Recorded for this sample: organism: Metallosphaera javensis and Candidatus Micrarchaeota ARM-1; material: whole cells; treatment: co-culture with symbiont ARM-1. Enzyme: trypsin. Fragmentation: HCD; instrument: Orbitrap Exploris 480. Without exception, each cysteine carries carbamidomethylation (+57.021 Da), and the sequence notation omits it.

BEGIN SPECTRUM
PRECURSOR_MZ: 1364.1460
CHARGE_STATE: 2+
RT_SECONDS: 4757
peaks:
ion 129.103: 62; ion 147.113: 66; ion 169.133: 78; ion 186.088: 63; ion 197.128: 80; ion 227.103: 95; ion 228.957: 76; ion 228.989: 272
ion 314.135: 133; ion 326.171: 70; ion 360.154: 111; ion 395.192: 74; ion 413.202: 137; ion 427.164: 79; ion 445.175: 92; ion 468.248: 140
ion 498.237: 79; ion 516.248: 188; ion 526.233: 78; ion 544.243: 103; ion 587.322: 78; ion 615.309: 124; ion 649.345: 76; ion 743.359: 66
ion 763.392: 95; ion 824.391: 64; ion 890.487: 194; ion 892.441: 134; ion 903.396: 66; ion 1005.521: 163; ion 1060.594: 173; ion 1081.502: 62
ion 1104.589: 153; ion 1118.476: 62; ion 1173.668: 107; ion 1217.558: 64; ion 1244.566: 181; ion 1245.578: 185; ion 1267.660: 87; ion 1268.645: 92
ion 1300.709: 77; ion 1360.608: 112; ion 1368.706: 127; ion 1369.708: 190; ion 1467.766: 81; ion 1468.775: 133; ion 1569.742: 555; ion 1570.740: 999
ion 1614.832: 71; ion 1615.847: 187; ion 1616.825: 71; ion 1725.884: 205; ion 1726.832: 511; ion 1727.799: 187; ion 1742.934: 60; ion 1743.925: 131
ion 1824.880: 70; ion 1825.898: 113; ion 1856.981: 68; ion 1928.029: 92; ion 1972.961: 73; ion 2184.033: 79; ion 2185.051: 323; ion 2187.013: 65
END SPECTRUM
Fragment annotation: no assignments
Best hit: not identified